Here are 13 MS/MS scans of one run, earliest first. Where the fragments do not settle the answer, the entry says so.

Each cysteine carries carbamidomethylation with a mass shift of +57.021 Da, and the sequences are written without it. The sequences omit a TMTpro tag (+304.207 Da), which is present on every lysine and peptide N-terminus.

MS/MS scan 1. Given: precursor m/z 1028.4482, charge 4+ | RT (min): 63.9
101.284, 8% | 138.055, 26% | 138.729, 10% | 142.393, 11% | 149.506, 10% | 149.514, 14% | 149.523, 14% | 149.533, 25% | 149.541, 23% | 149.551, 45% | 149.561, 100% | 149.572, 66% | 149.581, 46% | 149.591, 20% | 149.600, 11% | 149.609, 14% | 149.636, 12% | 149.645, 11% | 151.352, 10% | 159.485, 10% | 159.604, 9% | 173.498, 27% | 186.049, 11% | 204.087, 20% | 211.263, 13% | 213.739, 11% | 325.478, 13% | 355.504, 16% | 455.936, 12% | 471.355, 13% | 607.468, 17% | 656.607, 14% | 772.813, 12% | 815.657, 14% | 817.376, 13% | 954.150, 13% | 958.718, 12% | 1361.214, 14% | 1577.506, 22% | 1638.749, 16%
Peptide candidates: not identified

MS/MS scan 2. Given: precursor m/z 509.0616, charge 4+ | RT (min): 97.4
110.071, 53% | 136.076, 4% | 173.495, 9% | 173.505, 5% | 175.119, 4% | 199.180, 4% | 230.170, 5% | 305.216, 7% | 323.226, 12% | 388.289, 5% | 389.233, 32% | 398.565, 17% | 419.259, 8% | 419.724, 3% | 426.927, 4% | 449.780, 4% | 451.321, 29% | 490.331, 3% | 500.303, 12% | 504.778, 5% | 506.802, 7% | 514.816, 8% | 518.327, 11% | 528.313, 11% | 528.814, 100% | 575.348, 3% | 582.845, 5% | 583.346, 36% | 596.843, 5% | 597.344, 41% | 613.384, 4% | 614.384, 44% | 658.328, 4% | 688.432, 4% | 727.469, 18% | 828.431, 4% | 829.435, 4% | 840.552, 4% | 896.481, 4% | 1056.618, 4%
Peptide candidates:
#1 NVFTALRSLIYK 0.70
#2 other 0.30
Fragment ions: 136.076 imm. Y; 305.216 whole tag; 419.259 b1; 451.321 y1; 490.331 a2; 518.327 b2; 614.384 y2; 727.469 y3; 840.552 y4

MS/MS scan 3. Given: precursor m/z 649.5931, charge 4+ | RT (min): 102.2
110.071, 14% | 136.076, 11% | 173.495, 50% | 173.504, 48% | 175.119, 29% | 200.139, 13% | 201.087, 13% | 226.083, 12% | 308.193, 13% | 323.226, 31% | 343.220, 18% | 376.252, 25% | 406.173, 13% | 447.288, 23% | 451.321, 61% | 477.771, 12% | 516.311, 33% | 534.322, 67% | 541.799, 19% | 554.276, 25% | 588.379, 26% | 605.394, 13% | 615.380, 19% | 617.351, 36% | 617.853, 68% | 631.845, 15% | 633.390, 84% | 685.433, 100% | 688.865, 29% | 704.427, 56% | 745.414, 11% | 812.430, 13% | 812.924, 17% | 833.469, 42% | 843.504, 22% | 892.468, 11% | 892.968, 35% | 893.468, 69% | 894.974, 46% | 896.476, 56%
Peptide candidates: unknown
Several fragments fit a peptide of similar m/z: AASVAENCINYQQGTPHK, 4+, precursor 649.84. Ions: 447.288 b2; 451.321 y1; 534.322 b3; 588.379 y2; 633.390 b4; 685.433 y3; 704.427 b5; 833.469 b6; 843.504 y5

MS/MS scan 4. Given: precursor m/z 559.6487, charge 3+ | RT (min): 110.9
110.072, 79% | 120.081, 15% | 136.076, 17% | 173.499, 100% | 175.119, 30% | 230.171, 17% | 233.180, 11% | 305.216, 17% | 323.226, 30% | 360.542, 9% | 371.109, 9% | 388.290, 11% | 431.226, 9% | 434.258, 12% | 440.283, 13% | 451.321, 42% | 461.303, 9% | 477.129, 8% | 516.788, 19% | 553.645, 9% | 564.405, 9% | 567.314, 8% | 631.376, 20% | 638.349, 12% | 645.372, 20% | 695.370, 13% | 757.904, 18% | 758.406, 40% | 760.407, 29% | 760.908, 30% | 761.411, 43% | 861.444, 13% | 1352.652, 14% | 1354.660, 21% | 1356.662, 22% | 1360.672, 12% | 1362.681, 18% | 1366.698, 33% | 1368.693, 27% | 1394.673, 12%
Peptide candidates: none found

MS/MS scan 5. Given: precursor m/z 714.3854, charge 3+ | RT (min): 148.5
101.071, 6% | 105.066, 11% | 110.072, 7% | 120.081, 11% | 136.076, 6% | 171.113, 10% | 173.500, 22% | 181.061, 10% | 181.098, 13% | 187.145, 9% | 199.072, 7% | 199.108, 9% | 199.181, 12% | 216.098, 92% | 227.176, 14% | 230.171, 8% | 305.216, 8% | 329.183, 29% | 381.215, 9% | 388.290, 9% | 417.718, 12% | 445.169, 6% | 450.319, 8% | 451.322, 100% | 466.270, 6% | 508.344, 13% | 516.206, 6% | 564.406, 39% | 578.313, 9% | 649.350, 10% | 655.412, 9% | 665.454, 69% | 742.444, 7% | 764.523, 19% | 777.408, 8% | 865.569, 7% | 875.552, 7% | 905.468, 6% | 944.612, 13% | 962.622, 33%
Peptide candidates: no confident match

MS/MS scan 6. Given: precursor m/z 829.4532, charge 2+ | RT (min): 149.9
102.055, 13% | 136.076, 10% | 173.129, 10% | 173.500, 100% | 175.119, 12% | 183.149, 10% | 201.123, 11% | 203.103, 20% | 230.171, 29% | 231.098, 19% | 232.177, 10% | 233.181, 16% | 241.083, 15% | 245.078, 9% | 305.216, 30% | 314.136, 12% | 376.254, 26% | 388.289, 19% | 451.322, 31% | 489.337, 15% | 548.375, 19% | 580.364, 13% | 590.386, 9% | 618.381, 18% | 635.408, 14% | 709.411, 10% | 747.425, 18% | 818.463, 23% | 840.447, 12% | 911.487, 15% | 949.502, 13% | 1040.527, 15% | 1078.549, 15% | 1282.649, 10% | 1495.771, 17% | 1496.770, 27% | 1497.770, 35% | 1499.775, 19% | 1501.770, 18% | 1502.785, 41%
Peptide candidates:
#1 VVDEEAMEK 0.50
#2 other 0.50
Fragment ions: 102.055 imm. E; 305.216 whole tag; 451.322 y1; 580.364 y2; 590.386 a3; 618.381 b3; 747.425 b4; 911.487 y5; 1040.527 y6; 1078.549 b7

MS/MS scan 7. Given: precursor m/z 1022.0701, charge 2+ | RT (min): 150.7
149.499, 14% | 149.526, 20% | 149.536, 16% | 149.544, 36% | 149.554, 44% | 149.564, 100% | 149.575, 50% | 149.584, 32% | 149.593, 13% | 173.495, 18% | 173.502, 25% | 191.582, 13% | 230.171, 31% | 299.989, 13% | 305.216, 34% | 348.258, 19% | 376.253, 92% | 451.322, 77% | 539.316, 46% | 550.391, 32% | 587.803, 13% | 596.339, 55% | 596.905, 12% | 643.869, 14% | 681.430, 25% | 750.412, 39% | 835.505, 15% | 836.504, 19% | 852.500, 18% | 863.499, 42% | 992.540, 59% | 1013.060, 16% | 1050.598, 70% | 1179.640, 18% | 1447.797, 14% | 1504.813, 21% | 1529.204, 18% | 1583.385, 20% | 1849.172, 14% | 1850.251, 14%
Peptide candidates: no reliable match
Several fragments fit a peptide of similar m/z: AYGPGIEPTGNMVK, 2+, precursor 1021.57. Ions: 451.322 y1; 539.316 b2; 550.391 y2; 596.339 b3; 681.430 y3; 750.412 b5; 863.499 b6; 992.540 b7; 1050.598 y7; 1179.640 y8

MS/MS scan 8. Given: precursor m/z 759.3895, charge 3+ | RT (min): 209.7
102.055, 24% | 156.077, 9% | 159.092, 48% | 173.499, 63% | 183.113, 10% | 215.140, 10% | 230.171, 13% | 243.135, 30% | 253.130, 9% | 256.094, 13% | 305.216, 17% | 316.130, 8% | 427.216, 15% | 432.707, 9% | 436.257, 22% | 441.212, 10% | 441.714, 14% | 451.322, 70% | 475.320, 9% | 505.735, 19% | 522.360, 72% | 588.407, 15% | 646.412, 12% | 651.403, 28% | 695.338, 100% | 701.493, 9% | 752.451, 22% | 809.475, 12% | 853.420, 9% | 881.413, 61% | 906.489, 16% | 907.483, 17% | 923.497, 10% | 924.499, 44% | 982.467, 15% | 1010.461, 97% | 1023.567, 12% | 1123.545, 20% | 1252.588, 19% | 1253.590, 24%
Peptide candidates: no reliable match

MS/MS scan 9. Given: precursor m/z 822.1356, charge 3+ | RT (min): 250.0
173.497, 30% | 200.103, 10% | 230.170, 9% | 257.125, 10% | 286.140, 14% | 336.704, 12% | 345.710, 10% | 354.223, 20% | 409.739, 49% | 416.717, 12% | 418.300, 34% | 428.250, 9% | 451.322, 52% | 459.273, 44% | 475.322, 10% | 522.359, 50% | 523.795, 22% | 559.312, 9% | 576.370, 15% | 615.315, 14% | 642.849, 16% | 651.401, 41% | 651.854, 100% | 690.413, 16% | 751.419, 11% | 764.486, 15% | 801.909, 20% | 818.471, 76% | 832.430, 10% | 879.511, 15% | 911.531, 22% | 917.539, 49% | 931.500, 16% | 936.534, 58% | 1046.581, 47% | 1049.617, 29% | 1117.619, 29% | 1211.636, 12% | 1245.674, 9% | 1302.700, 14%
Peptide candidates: no reliable match

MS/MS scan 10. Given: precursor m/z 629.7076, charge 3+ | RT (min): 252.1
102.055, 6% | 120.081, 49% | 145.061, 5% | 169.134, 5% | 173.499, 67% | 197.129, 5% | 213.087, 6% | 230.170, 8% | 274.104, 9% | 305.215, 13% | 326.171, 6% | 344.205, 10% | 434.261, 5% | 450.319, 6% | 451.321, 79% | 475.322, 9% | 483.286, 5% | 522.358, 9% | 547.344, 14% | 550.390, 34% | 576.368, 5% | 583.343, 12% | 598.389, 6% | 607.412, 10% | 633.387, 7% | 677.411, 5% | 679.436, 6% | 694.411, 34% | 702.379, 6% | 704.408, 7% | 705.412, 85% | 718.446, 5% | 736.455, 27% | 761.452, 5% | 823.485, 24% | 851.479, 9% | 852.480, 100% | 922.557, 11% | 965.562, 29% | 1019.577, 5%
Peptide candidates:
#1 EIFSAQRGSRK 0.75
#2 other 0.25
Fragment ions: 102.055 imm. E; 120.081 imm. F; 305.215 whole tag; 434.261 b1; 451.321 y1; 547.344 b2; 694.411 b3; 852.480 b5

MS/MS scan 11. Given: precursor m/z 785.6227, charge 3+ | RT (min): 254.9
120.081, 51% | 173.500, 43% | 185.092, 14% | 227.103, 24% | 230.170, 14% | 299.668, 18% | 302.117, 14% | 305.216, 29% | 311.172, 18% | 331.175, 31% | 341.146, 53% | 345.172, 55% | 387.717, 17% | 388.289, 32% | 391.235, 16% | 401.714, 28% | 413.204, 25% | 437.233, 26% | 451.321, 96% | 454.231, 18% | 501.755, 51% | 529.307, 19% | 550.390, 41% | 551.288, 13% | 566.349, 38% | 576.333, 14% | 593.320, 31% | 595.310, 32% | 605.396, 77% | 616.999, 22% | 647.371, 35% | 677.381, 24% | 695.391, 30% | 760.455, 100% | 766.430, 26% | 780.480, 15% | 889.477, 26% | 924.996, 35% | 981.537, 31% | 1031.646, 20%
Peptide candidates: not identified

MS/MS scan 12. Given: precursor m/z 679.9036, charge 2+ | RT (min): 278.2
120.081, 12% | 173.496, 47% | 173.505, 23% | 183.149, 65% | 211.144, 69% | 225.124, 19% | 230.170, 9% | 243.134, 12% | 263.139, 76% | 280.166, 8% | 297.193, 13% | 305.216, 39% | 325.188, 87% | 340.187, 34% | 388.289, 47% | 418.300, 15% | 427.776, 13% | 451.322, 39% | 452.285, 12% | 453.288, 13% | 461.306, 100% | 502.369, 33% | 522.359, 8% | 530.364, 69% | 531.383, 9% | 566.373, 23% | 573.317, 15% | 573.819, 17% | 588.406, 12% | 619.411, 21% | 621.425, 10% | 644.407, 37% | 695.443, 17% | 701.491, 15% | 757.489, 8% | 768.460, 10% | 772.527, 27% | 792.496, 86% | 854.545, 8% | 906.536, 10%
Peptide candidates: unidentified

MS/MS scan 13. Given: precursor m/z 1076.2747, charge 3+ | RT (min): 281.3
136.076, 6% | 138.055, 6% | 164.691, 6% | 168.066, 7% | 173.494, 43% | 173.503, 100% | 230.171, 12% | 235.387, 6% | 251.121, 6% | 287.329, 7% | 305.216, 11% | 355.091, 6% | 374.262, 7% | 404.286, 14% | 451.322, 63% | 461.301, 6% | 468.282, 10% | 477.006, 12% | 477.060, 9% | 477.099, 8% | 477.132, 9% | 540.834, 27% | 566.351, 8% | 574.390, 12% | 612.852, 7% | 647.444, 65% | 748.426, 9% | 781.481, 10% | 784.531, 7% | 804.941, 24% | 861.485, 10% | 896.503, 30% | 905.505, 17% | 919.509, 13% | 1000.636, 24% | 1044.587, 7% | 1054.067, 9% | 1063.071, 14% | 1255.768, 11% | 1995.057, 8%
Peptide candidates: none found

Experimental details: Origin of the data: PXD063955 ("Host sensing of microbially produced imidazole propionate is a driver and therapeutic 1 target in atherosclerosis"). The biological source of the sample is Mus musculus. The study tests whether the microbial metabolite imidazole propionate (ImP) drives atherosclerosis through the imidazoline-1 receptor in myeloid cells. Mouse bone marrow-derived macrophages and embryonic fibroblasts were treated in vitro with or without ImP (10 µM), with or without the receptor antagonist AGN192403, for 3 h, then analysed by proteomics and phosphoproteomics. The digestion used trypsin. The spectra come from Orbitrap Fusion, and fragmentation was by HCD.